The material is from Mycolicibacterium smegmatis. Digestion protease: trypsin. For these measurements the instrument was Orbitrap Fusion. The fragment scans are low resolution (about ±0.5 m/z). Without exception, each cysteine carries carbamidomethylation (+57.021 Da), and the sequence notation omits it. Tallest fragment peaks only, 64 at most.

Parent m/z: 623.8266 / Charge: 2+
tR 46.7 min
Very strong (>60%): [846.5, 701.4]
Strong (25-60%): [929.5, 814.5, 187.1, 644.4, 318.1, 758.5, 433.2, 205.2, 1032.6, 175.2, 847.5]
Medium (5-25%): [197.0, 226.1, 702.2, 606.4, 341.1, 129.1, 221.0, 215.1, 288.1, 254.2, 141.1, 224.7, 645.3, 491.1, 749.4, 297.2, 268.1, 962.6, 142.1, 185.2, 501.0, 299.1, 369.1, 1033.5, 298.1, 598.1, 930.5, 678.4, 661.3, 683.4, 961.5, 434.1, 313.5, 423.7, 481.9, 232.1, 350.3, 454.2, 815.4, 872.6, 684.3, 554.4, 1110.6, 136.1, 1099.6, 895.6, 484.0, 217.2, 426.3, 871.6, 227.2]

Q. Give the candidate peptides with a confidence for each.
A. {"ITADPASMSVVR": "99%"}

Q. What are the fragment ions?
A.
- 175.2: y1+
- 187.1: a2+
- 197.0: b2-H2O+
- 215.1: b2+
- 268.1: b3-H2O+
- 661.3: y6-NH3+
- 678.4: y6+
- 749.4: y7+
- 846.5: y8+
- 847.5: y8+ iso1
- 961.5: y9+
- 1032.6: y10+
- 1033.5: y10+ iso1